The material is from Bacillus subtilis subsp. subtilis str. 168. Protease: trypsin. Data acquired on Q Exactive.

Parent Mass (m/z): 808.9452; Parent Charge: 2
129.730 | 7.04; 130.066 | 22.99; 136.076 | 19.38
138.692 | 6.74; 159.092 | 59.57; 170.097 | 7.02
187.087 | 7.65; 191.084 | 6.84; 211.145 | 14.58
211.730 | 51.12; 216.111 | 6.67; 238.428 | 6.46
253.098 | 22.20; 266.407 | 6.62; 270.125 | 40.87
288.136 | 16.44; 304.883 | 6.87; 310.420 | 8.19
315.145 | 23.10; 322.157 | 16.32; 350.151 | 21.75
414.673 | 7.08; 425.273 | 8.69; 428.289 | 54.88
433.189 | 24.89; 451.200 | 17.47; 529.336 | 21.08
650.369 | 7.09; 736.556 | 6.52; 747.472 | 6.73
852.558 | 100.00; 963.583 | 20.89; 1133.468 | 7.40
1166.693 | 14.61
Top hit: WTYWQPLITPALK
Chance of being right: 90%
Calculated monoisotopic mass: 1615.8762 Da
Share of listed intensity explained: 69%
Backbone bonds with an ion: 5 of 12
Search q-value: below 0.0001
Protein match: Uncharacterized protein YjcH (yjcH, O31630)
Location: 225-237
Order not shown by the fragments: W1-T2, W4-Q5, P6-I8, P10-K13
Assigned peaks: [(136.076, "immonium Y"), (159.092, "immonium W"), (211.145, "int(PL)"), (270.125, "b2-H2O"), (288.136, "b2"), (315.145, "int(WQ)"), (322.157, "int(YW-CO)"), (350.151, "int(YW)"), (428.289, "y4"), (433.189, "b3-H2O"), (451.200, "b3"), (529.336, "y5"), (852.558, "y8"), (963.583, "y9-NH3"), (1166.693, "y10")]